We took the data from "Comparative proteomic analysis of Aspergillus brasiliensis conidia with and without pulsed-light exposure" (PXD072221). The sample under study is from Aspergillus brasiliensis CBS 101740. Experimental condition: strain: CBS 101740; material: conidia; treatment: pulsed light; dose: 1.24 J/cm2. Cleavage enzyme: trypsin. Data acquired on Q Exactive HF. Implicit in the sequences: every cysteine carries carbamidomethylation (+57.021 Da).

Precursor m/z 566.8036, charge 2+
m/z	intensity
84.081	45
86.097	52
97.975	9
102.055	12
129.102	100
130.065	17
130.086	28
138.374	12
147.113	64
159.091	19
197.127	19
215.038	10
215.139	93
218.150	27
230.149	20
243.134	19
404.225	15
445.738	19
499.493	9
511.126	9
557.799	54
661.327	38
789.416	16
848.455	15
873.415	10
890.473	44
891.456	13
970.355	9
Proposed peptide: ELTKEQWAK
ID confidence: near certain
Mods: none
Formula: C51H81N13O16
Share of listed intensity explained: 83%
Species: Aspergillus brasiliensis
Neutral mass: 1131.593 Da
Order not shown by the fragments: E1-L2, E5-Q6
Assigned peaks: 84.081 is Imm-K-NH3, 86.097 is Imm-L/I, 102.055 is a1, 129.102 is y1-H2O, 130.086 is y1-NH3, 147.113 is y1, 159.091 is Imm-W, 215.139 is a2, 218.150 is y2, 230.149 is int(TK), 243.134 is b2, 404.225 is y3, 445.738 is y7++, 557.799 is prec-H2O++, 661.327 is y5, 789.416 is y6, 890.473 is y7